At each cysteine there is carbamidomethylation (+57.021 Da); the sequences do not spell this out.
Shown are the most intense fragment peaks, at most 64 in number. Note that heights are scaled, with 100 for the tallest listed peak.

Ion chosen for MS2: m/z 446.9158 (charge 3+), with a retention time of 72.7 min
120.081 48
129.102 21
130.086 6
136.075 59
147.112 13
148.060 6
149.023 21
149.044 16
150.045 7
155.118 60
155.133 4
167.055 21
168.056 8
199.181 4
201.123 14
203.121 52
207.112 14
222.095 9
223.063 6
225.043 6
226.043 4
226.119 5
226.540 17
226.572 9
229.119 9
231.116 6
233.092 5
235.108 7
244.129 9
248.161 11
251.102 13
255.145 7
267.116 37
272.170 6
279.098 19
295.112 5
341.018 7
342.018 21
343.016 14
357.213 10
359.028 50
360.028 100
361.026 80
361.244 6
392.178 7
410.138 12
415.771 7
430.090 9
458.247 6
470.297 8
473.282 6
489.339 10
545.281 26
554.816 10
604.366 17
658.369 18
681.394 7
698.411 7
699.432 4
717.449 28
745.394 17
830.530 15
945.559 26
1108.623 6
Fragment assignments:
- 136.075: Y immonium
- 203.121: a2
- 717.449: y6
- 945.559: y8
- 129.102: y1-H2O
- 604.366: y5
- 830.530: y7
- 147.112: y1
- 410.138: internal MYD
- 248.161: y2
- 489.339: y4
- 554.816: y9 2+
- 357.213: internal LDK
- 470.297: internal ILDK
- 415.771: y7 2+
- 392.178: internal YDI
- 1108.623: y9
- 473.282: y8 2+
- 361.244: y3
- 231.116: b2
- 130.086: y1-NH3
- 699.432: y6-H2O
Candidates, best first:
1. VMYDILDKITK: low
2. VMYDLLDKITK: low
The I/L forms fit the peaks equally well.
Another precursor seems to contribute: FSISWPR (2+, m/z 446.74): b2 235.108, y2 272.170, y3 458.247, y4 545.281, y5 658.369, y6 745.394

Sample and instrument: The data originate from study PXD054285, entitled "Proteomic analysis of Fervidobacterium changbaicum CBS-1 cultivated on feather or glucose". The sample comes from Fervidobacterium changbaicum. Recorded for this sample: strain: CBS-1; genome: CP026721. The proteins underwent trypsin digestion. MS instrument: Orbitrap Exploris 480.